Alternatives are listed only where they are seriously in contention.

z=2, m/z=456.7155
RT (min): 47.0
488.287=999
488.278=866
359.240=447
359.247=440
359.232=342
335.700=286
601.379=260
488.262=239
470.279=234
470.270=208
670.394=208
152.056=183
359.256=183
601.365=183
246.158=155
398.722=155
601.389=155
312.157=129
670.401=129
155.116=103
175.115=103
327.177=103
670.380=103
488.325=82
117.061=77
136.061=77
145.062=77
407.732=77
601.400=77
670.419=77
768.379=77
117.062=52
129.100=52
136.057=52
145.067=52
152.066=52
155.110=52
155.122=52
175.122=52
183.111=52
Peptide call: GSS(ph)IELAR (prob. 99%)
Modifications: phosphorylation on S3
Chemical formula: C34H62N11O16P
Error: +5.6 ppm
Bonds covered: 6 of 7
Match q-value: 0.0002
Measured neutral mass: 911.416 Da
Residues the ladder does not order: G1-S2
Assignments: y1 = 175.122; y2 = 246.158; y3 = 359.240; y4 = 488.287; y5 = 601.365; y6 = 768.379; b2 = 145.062; y4-H2O = 470.270; y6-H3PO4 = 670.394; y6-H3PO4^2+ = 335.700; parent-H3PO4^2+ = 407.732

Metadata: Biological source: Chlamydomonas reinhardtii. Cleaved with trypsin. What were the spectra measured on? TripleTOF 5600.